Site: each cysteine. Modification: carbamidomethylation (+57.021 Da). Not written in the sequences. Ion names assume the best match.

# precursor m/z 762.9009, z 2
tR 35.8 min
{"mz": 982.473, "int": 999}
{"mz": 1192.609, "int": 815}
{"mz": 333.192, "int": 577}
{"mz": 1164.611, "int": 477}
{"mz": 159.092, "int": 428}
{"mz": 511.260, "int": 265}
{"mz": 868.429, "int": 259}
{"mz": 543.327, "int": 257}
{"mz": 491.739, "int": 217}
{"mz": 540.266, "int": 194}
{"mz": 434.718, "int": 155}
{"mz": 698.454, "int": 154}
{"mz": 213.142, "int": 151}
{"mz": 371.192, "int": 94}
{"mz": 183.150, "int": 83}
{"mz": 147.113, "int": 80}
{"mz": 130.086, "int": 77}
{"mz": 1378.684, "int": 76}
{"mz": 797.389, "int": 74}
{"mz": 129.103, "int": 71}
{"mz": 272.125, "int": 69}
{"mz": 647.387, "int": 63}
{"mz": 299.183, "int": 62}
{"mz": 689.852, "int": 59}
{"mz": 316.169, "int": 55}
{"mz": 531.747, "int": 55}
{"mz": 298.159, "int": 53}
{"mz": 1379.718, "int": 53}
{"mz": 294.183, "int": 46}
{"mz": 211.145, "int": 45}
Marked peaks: {"129.103": "y1-H2O", "130.086": "y1-NH3", "147.113": "y1", "159.092": "W immonium", "183.150": "int(PL-CO)", "211.145": "int(PL)", "299.183": "b3", "316.169": "y2-NH3", "333.192": "y2", "434.718": "b9²⁺", "491.739": "b10²⁺", "511.260": "b5", "531.747": "b11-NH3²⁺", "540.266": "b11²⁺", "543.327": "y4", "689.852": "b13²⁺", "797.389": "b8", "868.429": "b9", "982.473": "b10", "1164.611": "a12", "1192.609": "b12", "1378.684": "b13"}
What it could be: {"AARPDQSAANPLWK": "99%"}
Molecular formula: C67H105N21O20
Cleavages seen: 8 of 13
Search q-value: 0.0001
Source protein: Na(+)/H(+) antiporter NhaA (nhaA, Q2YMB3)
Measured neutral mass: 1523.787 Da

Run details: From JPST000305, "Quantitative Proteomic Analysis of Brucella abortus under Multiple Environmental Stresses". The sample was obtained from Brucella abortus. Cells were washed, sonicated in lysis buffer, then proteins were reduced, alkylated and trypsin-digested in solution. Nano-LC C18, 195 min gradient, Q Exactive HF, data-dependent top-15 HCD, label-free quantification with Proteome Discoverer/SEQUEST. Sample conditions: strain: 104-M; material: cells. Enzymatic digestion was performed using trypsin.